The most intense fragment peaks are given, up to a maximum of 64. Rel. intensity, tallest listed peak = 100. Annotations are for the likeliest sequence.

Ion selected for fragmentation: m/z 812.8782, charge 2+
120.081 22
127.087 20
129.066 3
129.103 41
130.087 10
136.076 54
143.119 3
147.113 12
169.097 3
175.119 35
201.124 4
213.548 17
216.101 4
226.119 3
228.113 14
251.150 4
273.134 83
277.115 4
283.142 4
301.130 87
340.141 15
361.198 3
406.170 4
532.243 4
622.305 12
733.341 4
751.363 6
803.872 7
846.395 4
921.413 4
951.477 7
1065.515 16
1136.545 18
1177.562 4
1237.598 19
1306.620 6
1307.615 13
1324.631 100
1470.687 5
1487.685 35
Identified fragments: Imm-F 120.081, Imm-Y 136.076, y1 175.119, int TV 201.124, a2 273.134, b2 301.130, y2 361.198, y4 622.305, y5-H2O 733.341, y5 751.363, p-H2O++ 803.872, y7 951.477, y8 1065.515, y9 1136.545, y10 1237.598, y11-H2O 1306.620, y11-NH3 1307.615, y11 1324.631, y12-NH3 1470.687, y12 1487.685
Proposed peptides: {"HYSTANTVENFWR": "almost certain, 99%"}
Modified residues: none | Elemental formula: C73H101N21O22 | Bond coverage: 10 of 12 | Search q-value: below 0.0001 | Protein's organism: Dreissena polymorpha | Observed mass: 1623.742 Da | Stretches of unproven order: T7-V8, N10-F11

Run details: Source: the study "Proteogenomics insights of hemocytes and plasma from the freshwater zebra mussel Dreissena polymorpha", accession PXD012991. The sample under study is from Dreissena polymorpha. The sample was digested using trypsin. For these measurements the instrument was Q Exactive.